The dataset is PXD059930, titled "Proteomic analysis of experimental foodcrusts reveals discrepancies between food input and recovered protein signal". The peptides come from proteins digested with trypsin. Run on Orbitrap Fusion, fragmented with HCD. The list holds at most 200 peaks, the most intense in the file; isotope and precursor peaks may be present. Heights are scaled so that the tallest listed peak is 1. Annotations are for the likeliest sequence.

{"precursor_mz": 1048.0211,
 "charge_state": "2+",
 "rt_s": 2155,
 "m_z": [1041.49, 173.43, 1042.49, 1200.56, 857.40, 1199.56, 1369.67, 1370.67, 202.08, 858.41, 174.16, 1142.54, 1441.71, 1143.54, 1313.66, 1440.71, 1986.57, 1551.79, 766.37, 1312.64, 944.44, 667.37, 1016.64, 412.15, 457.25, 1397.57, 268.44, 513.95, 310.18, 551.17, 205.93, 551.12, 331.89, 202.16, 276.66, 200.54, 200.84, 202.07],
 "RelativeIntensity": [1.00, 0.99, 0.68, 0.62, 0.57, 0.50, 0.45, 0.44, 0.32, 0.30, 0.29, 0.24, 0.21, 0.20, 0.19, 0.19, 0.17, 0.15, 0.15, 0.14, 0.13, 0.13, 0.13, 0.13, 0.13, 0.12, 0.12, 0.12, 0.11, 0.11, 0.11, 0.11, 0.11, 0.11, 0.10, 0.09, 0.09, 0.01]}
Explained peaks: {"310.18": "y2", "457.25": "y3", "857.40": "y7", "944.44": "y8", "1041.49": "y9", "1142.54": "y10", "1199.56": "y11", "1312.64": "y12", "1369.67": "y13", "1440.71": "y14", "766.37": "b8-NH3", "858.41": "y7 13C", "1042.49": "y9 13C", "1143.54": "y10 13C", "1200.56": "y11 13C", "1370.67": "y13 13C", "1441.71": "y14 13C"}
Top candidate: IIAENNAGLGTPSPSSEFYK
Chance of being right: 99%
PTMs: none
Theoretical neutral mass: 2094.0269 Da
Precursor mass error: +0.3 ppm
Bonds covered: 10 of 19
Order taken from the database: I1-N6, P14-E17, Y19-K20